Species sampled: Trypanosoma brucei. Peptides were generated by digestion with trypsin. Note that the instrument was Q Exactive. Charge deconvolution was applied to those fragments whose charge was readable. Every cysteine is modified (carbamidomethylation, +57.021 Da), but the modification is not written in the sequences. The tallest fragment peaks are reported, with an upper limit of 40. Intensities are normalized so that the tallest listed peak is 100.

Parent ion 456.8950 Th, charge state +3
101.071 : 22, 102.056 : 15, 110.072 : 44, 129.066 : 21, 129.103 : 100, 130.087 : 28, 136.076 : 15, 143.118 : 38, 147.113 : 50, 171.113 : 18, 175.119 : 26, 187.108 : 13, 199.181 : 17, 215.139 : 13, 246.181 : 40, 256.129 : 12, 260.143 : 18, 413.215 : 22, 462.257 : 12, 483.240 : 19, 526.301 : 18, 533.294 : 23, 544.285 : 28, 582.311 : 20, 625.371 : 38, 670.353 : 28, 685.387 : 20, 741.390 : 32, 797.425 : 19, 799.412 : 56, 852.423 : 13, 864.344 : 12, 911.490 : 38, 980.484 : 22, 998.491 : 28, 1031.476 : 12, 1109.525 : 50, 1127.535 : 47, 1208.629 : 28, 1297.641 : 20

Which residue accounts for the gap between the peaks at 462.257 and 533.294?
The residue matching the gap of 71.037 is alanine (A), residue mass 71.037.

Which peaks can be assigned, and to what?
101.071 = a2, 102.056 = imm(E), 110.072 = imm(H), 129.066 = b2, 129.103 = y1-H2O, 130.087 = y1-NH3, 143.118 = int. GL-CO, 147.113 = y1, 171.113 = int. GL, 246.181 = y2, 462.257 = y4, 533.294 = y5, 670.353 = y6, 741.390 = y7, 852.423 = y8-NH3, 980.484 = y9-H2O, 998.491 = y9, 1109.525 = y10-H2O, 1127.535 = y10, 1297.641 = y12

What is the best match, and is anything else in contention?
AGLEEQAHASEVK
Reliability: 99%
Alternatives: none

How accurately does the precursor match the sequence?
With a calculated m/z of 456.8966, the error comes to -3.6 ppm.

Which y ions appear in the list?
y1, y2, y4, y5, y6, y7, y9, y10 and y12.

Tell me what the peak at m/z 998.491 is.
The ion y9 gives the peak at m/z 998.491; it corresponds to the last 9 residues (EQAHASEVK), charge 1+.